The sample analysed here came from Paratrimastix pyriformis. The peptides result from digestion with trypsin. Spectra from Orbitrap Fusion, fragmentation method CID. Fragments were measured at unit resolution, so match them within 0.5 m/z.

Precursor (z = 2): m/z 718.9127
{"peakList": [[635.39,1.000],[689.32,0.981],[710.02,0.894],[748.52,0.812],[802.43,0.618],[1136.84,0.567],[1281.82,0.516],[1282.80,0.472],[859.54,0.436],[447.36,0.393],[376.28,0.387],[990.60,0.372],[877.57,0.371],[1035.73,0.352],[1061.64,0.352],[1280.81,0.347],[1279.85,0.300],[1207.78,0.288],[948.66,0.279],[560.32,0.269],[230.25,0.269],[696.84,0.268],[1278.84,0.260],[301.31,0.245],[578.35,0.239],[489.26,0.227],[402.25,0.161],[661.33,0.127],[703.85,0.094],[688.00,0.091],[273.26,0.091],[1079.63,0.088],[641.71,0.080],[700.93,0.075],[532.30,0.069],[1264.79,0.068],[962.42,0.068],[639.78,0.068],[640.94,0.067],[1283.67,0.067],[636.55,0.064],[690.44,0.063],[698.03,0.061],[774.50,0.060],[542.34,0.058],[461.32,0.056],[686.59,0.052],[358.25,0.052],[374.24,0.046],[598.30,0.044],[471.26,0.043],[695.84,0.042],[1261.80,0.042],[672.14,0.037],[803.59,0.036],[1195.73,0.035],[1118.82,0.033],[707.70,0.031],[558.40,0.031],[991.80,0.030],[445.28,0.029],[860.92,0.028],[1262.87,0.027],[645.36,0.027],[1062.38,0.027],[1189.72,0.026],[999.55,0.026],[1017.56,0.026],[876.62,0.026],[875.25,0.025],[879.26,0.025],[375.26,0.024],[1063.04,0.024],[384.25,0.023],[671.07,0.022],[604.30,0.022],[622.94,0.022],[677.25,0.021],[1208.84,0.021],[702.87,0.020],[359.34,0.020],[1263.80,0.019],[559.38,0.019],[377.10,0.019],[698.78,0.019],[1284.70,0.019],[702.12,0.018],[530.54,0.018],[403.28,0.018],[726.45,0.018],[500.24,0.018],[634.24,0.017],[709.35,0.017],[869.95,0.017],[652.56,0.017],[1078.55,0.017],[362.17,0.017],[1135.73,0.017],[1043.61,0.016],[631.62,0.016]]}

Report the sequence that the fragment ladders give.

The precursor, m/z 718.9127 with charge state 2+, has neutral mass 1435.811 Da.

The y series is read from the C-terminus and starts from water plus a proton (19.018):
y1 376.28: +357.26 = K(+229.16)
y2 447.36: +71.08 = A
y3 578.35: +130.99 = M
y4 635.39: +57.04 = G
y5 748.52: +113.13 = L/I
y6 877.57: +129.05 = E
y7 948.66: +71.09 = A
y8 1035.73: +87.07 = S
y9 1136.84: +101.11 = T
Remaining mass between the last y ion and MH+: 299.98 = A with the terminal +229.16

b series (read from the N-terminus; start 1.007, a proton):
b1 301.31: +300.30 = A with the terminal +229.16
b2 402.25: +100.94 = T
b3 489.26: +87.01 = S
b4 560.32: +71.06 = A
b5 689.32: +129.00 = E
b6 802.43: +113.11 = L/I
b7 859.54: +57.11 = G
b8 990.60: +131.06 = M
b9 1061.64: +71.04 = A
Remainder from the last b ion to MH+ minus water: 357.17 = K(+229.16)

Peptide match [+229.1629]-ATSAELGMAK[+229.1629]; calc. mass 1435.811 Da. The masses do not tell L from I, so that choice is not read from the ladders.

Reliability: firm
Peak annotations: 635.39 [y4], 689.32 [b5], 710.02 [precursor-18(2+)], 748.52 [y5], 802.43 [b6], 1136.84 [y9], 859.54 [b7], 447.36 [y2], 376.28 [y1], 990.60 [b8], 877.57 [y6], 1035.73 [y8], 1061.64 [b9], 948.66 [y7], 560.32 [b4], 301.31 [b1], 578.35 [y3], 489.26 [b3], 402.25 [b2], 273.26 [a1], 532.30 [a4], 636.55 [y4 M+1], 690.44 [b5 M+1], 774.50 [a6], 542.34 [b4-18], 461.32 [a3], 358.25 [y1-18], 374.24 [a2], 471.26 [b3-18], 803.59 [b6 M+1], 991.80 [b8 M+1], 1017.56 [y8-18], 384.25 [b2-18], 377.10 [y1 M+1], 403.28 [b2 M+1]